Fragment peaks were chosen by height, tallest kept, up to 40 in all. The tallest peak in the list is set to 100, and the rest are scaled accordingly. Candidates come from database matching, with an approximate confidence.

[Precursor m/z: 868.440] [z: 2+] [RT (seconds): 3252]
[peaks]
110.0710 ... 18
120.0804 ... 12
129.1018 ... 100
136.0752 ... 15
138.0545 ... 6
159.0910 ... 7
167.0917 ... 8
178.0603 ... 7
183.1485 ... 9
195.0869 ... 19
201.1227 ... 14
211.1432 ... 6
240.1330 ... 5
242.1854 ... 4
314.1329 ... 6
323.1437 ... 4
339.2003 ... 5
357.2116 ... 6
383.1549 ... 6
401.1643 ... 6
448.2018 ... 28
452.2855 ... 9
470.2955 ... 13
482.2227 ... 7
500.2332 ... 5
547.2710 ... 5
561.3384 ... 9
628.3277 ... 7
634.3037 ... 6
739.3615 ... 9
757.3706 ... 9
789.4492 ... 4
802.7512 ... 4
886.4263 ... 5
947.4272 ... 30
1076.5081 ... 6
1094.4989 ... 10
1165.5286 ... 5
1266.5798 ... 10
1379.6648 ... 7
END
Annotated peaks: [(448.2018, "y4"), (547.2710, "y5"), (634.3037, "y6"), (947.4272, "y9"), (1094.4989, "y10"), (1165.5286, "y11"), (1266.5798, "y12"), (1379.6648, "y13"), (357.2116, "b3"), (470.2955, "b4"), (789.4492, "b7"), (339.2003, "b3-H2O"), (452.2855, "b4-H2O"), (201.1227, "a2"), (314.1329, "internal PSE"), (401.1643, "internal PSES"), (500.2332, "internal PSESV"), (628.3277, "internal PSESVK"), (120.0804, "F immonium")]
Proposed peptide: DIKLTAFPSESVKEGD
Match confidence: 99%
Other candidates: nothing close
Modifications: none | Chemical formula: C76H122N18O28 | Calculated mass: 1734.8676 Da | Matched intensity: 42% | Cleavages seen: 8 of 15 | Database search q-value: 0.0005 | Organism: Homo sapiens | Precursor neutral mass: 1734.865 Da | Stretches of unproven order: D1-K3, P8-E10, K13-D16

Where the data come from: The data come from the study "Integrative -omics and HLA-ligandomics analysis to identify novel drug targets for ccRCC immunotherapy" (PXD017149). The sample derives from Homo sapiens. Undigested sample; no protease applied. Fragmentation by HCD; spectra measured on LTQ Orbitrap.